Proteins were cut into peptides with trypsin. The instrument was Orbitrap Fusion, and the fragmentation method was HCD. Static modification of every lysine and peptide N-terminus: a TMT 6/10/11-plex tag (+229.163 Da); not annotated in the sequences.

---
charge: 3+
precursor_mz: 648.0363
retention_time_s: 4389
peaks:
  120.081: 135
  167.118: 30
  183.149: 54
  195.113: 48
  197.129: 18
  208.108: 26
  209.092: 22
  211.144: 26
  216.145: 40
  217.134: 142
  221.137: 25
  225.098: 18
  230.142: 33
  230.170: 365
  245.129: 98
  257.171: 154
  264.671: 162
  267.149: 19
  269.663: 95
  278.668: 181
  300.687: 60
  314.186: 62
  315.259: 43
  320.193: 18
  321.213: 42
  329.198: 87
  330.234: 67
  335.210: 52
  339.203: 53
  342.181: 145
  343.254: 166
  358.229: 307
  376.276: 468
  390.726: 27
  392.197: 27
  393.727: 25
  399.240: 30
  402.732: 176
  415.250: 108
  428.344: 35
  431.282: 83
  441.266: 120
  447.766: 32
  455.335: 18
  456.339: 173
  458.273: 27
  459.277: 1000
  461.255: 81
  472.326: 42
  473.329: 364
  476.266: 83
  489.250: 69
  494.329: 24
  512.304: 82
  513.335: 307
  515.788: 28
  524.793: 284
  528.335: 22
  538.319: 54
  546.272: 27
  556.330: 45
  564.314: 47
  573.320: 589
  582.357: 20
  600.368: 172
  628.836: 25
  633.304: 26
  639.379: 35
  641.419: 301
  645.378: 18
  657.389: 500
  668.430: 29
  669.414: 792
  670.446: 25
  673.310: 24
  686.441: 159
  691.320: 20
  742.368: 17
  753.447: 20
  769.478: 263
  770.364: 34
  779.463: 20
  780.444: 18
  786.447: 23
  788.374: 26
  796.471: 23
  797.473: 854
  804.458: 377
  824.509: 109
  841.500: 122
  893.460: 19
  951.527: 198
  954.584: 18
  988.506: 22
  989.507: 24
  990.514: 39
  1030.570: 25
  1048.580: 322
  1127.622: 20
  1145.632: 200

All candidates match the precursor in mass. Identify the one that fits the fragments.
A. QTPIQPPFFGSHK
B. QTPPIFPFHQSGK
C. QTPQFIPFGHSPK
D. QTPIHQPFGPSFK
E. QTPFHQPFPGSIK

A.

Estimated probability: 99%
Fragment ions: 459.277 = b2 | 797.473 = b5 | 669.414 = b4 | 573.320 = y8++ | 657.389 = y4 | 376.276 = y1 | 804.458 = y5 | 230.170 = intact tag | 1048.580 = y7 | 358.229 = b1 | 513.335 = y2 | 641.419 = a4 | 524.793 = y7++ | 769.478 = a5 | 1145.632 = y8 | 951.527 = y6 | 402.732 = y5++ | 600.368 = y3 | 257.171 = y2++ | 342.181 = internal PPF | 217.134 = internal PF-CO | 120.081 = imm. F | 441.266 = b2-H2O | 245.129 = internal PF | 329.198 = y4++ | 476.266 = y6++ | 431.282 = a2 | 489.250 = internal PPFF | 330.234 = a1 | 300.687 = y3++ | 183.149 = internal PI-CO | 538.319 = b3-H2O | 339.203 = internal PIQ | 195.113 = internal PP | 564.314 = y8-H2O++ | 556.330 = b3 | 639.379 = y4-H2O | 167.118 = internal PP-CO | 515.788 = y7-H2O++ | 546.272 = internal PPFFG | 392.197 = internal PFF | 633.304 = internal PPFFGS | 211.144 = internal PI | 393.727 = y5-H2O++ | 628.836 = y9-NH3++ | 1030.570 = y7-H2O | 673.310 = internal PFFGSH | 786.447 = y5-H2O | 528.335 = a3 | 582.357 = y3-H2O | 1127.622 = y8-H2O | 779.463 = b5-H2O | 225.098 = internal SH | 320.193 = y4-H2O++ | 780.444 = b5-NH3
Probably co-isolated: LIPVGDPK/2 at m/z 648.92, with 456.339 = b2 | 473.329 = y2 | 645.378 = y4 | 824.509 = b6 | 841.500 = y6 | 954.584 = y7